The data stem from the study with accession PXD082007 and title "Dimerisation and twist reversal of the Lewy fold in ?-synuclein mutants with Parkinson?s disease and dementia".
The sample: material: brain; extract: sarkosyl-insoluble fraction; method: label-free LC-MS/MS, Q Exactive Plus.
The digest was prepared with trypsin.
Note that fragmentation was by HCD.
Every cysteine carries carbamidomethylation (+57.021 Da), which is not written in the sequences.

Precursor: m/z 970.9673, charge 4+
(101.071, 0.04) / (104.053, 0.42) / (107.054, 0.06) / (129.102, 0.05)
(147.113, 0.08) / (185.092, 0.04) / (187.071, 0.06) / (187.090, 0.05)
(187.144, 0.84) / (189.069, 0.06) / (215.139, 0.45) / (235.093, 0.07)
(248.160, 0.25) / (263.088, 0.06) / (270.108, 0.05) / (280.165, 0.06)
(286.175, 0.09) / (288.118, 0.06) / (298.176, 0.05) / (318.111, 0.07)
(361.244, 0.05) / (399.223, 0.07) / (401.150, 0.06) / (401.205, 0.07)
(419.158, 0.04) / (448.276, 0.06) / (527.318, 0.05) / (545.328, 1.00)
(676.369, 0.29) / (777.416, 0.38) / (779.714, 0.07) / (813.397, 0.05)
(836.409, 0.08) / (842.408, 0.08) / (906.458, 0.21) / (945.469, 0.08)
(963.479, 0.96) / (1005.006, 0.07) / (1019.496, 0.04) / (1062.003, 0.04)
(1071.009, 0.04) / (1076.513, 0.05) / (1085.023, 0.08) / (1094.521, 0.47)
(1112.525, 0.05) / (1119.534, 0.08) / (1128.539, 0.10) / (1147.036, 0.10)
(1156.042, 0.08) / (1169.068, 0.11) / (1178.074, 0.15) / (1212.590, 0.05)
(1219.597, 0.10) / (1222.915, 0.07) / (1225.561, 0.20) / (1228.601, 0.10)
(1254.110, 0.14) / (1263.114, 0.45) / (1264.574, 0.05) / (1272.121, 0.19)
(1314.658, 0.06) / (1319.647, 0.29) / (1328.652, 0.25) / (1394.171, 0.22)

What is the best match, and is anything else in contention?
1. TLADAEGDVFRGLQVVEHACSVTSLMMGETMPSITK, 0.99

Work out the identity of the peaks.
m/z 101.071: imm(Q)
m/z 104.053: imm(M)
m/z 129.102: y(1)-18
m/z 147.113: y(1)
m/z 185.092: internal PS
m/z 187.071: internal AD
m/z 187.144: a(2)
m/z 189.069: internal MG
m/z 215.139: b(2)
m/z 235.093: internal MM-28
m/z 248.160: y(2)
m/z 263.088: internal MM
m/z 270.108: internal GET-18
m/z 280.165: internal PSI-18
m/z 286.175: b(3)
m/z 288.118: internal GET
m/z 298.176: internal PSI
m/z 318.111: internal MGE
m/z 361.244: y(3)
m/z 399.223: internal PSIT
m/z 401.205: b(4)
m/z 419.158: internal MGET
m/z 448.276: y(4)
m/z 527.318: y(5)-18
m/z 545.328: y(5)
m/z 676.369: y(6)
m/z 777.416: y(7)
m/z 813.397: y(15)^2
m/z 906.458: y(8)
m/z 945.469: y(9)-18
m/z 963.479: y(9)
m/z 1005.006: b(19)^2
m/z 1076.513: y(10)-18
m/z 1085.023: b(20)^2
m/z 1094.521: y(10)
m/z 1119.534: b(21)-18^2
m/z 1128.539: b(21)^2
m/z 1169.068: b(22)-18^2
m/z 1178.074: b(22)^2
m/z 1219.597: b(23)-18^2
m/z 1222.915: y(34)^3
m/z 1225.561: y(11)
m/z 1228.601: b(23)^2
m/z 1263.114: b(24)-18^2
m/z 1272.121: b(24)^2
m/z 1319.647: b(25)-18^2
m/z 1328.652: b(25)^2
m/z 1394.171: b(26)^2

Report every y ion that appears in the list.
y1, y2, y3, y4, y5, y6, y7, y8, y9, y10, y11, y15 and y34.

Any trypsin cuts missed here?
n = 1; after R11.